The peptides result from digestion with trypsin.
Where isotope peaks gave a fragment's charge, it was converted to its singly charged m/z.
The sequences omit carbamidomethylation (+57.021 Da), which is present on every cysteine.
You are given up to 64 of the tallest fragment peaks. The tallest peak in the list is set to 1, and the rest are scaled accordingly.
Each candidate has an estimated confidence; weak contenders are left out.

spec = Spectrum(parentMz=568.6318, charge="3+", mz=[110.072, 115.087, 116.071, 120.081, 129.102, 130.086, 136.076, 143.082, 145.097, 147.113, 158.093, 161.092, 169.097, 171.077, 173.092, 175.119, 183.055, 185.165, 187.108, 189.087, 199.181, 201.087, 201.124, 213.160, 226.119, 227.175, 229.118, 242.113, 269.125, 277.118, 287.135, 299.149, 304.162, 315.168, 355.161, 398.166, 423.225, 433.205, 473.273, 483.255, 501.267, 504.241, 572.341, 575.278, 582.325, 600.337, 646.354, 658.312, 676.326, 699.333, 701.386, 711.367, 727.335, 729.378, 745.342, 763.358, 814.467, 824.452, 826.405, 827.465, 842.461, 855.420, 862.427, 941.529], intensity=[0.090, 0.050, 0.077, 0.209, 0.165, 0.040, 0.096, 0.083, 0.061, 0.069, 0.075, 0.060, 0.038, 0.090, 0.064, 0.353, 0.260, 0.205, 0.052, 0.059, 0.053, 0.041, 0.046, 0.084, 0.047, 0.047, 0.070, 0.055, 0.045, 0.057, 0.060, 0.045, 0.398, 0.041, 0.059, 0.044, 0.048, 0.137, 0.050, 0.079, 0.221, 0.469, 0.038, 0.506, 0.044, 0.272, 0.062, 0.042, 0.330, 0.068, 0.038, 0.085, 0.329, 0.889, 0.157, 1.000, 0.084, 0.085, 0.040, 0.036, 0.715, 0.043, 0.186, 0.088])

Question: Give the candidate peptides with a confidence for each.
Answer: KGESVVELVSTAAEER [confident]

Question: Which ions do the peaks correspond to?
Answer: int AA-CO 115.087; int AA 143.082; int TA-CO 145.097; y1-NH3 158.093; int ST-CO 161.092; b2-NH3 169.097; int ST-H2O 171.077; int TA 173.092; y1 175.119; int LV-CO 185.165; int SV 187.108; int ST 189.087; int AE 201.087; int VE-CO 201.124; int LV 213.160; int VE 229.118; y2-NH3 287.135; y2 304.162; b3 315.168; y3 433.205; a5 473.273; b5-H2O 483.255; b5 501.267; y4 504.241; a6 572.341; y5 575.278; b6-H2O 582.325; b6 600.337; y6-H2O 658.312; y6 676.326; a7 701.386; b7-H2O 711.367; b7 729.378; y7-H2O 745.342; y7 763.358; a8 814.467; b8-H2O 824.452; b8 842.461; y8 862.427; b9 941.529

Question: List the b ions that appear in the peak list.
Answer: b3, b5, b6, b7, b8 and b9.

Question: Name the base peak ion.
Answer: The ion y7 accounts for m/z 763.358: the last 7 residues (STAAEER), charge 1+.

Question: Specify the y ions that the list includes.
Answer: y1, y2, y3, y4, y5, y6, y7 and y8.